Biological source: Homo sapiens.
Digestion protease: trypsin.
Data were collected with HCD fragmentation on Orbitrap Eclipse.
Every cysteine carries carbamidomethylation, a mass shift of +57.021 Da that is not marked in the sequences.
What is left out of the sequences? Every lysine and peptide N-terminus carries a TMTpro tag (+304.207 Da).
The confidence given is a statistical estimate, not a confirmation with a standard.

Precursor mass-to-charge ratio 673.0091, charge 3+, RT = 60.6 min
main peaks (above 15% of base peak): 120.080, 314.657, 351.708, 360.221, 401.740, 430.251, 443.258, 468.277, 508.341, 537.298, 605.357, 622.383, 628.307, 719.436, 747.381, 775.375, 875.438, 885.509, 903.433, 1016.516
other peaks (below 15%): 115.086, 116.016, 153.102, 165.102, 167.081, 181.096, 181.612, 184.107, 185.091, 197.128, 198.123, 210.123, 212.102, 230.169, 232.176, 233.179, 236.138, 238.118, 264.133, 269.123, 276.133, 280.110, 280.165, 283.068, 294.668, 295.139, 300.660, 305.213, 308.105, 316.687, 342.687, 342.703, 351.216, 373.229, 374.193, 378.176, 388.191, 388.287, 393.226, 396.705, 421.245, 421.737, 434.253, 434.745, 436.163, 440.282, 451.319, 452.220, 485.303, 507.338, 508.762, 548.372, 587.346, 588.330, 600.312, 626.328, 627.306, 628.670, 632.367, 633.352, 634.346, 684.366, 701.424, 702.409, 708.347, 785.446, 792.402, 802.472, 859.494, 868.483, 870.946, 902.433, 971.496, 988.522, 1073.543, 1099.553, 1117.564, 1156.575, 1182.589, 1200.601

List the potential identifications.
YCFQITT[+79.9663]PNGK (prob. 99%)

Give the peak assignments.
* 120.080 = Imm-F
* 184.107 = internal PN-CO
* 212.102 = internal PN
* 269.123 = internal PNG
* 276.133 = internal FQ
* 280.110 = internal CF-CO
* 283.068 = internal TT[+79.9663]
* 305.213 = cleaved tag
* 308.105 = internal CF
* 351.708 = y4-NH3++
* 360.221 = y4++
* 401.740 = y5-H3PO4++
* 436.163 = internal CFQ
* 440.282 = a1
* 451.319 = y1
* 468.277 = b1
* 508.341 = y2
* 600.312 = a2
* 605.357 = y3-NH3
* 622.383 = y3
* 628.307 = b2
* 701.424 = y4-H2O
* 702.409 = y4-NH3
* 719.436 = y4
* 747.381 = a3
* 775.375 = b3
* 802.472 = y5-H3PO4
* 875.438 = a4
* 903.433 = b4
* 988.522 = a5
* 1016.516 = b5
* 1099.553 = b6-H2O
* 1117.564 = b6
* 1200.601 = b7-H3PO4

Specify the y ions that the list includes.
y1, y2, y3 and y4.